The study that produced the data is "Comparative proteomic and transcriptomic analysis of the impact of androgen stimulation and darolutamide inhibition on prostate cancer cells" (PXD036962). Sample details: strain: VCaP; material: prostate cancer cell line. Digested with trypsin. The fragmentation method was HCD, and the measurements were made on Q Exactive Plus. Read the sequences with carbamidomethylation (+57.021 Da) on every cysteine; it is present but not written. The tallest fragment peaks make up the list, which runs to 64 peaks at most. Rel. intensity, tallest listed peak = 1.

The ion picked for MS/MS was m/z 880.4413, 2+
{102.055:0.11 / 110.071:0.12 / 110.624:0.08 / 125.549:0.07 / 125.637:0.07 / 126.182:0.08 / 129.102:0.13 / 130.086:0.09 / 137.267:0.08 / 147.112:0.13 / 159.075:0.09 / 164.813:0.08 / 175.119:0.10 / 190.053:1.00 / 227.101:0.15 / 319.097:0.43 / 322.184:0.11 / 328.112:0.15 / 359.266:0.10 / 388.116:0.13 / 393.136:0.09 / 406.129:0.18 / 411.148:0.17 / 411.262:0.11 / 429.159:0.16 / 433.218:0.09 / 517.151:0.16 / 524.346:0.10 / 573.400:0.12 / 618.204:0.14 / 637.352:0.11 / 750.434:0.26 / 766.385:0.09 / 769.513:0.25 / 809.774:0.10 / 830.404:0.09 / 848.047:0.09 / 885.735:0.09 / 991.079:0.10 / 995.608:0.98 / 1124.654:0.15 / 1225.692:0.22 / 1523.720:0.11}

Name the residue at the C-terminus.
K, lysine.

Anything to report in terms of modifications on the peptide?
Yes, it carries acetylation on the N-terminus and oxidation on M1.

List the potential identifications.
(+42.01)-M(+15.99)ESETEPEPVTLLVK
Confidence: high, 99%

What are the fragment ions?
147.112: y1
359.266: y3
573.400: y5
769.513: y7
995.608: y9
1124.654: y10
1225.692: y11
190.053: b1
319.097: b2
406.129: b3
129.102: y1-H2O
130.086: y1-NH3
388.116: b3-H2O
517.151: b4-H2O
618.204: b5-H2O
227.101: int EP
411.262: int PVTL
524.346: int PVTLL
637.352: int PEPVTL
102.055: imm(E)

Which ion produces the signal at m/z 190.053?
m/z 190.053: b1, the first residue (M), charge 1+.